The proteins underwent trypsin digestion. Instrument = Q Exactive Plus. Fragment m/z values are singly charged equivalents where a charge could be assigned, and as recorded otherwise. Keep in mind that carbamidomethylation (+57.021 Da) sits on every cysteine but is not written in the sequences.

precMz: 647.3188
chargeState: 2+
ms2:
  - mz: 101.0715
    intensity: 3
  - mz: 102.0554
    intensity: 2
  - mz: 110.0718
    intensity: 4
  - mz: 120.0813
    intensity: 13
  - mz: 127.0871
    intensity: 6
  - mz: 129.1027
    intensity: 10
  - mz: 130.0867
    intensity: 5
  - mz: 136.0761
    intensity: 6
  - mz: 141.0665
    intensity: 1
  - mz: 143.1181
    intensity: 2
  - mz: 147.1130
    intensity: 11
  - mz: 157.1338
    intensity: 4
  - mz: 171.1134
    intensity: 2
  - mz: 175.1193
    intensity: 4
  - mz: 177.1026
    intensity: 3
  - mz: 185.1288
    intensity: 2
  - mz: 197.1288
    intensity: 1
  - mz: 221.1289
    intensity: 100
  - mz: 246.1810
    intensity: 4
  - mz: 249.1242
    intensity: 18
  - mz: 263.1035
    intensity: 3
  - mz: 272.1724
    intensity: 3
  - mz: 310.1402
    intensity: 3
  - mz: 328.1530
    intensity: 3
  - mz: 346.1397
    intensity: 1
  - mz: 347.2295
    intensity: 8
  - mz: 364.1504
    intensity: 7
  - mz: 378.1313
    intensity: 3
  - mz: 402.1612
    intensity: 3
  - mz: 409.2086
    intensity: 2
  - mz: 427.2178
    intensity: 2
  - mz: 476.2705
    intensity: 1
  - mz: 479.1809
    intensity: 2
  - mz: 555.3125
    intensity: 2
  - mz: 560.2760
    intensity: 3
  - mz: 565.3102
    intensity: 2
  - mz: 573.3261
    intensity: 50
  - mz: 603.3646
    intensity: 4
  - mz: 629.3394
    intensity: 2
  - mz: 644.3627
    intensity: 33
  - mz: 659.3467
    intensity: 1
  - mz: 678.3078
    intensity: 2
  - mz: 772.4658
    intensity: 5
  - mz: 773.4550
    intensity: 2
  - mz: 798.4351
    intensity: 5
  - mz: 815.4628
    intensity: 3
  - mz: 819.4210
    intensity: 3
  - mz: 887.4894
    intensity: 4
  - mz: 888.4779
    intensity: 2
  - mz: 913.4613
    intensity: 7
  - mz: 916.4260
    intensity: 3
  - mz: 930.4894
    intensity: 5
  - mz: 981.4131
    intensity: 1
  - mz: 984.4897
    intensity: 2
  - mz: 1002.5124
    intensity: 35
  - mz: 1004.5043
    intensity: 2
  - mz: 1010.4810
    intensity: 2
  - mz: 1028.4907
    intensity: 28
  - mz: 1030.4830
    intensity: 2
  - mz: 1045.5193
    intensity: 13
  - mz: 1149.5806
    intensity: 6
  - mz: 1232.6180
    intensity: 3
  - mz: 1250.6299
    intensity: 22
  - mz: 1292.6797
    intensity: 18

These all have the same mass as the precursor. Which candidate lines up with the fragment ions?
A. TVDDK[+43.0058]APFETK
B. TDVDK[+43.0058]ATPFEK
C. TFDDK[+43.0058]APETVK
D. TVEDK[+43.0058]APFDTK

TFDDK[+43.0058]APETVK, candidate C. Matches (b and y ions) = 1 for A, 1 for B, 12 for C and 1 for D.

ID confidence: fairly confident, 90%
Peak assignments:
147.1130 → y1
246.1810 → y2
347.2295 → y3
476.2705 → y4
573.3261 → y5
644.3627 → y6
815.4628 → y7
930.4894 → y8
1045.5193 → y9
249.1242 → b2
364.1504 → b3
479.1809 → b4
129.1027 → y1-H2O
130.0867 → y1-NH3
555.3125 → y5-H2O
798.4351 → y7-NH3
913.4613 → y8-NH3
1028.4907 → y9-NH3
346.1397 → b3-H2O
221.1289 → a2
263.1035 → internal FD
310.1402 → internal PET-H2O
328.1530 → internal PET
378.1313 → internal FDD
402.1612 → internal DDK[+43.0058]
427.2178 → internal PETV
102.0554 → E immonium
120.0813 → F immonium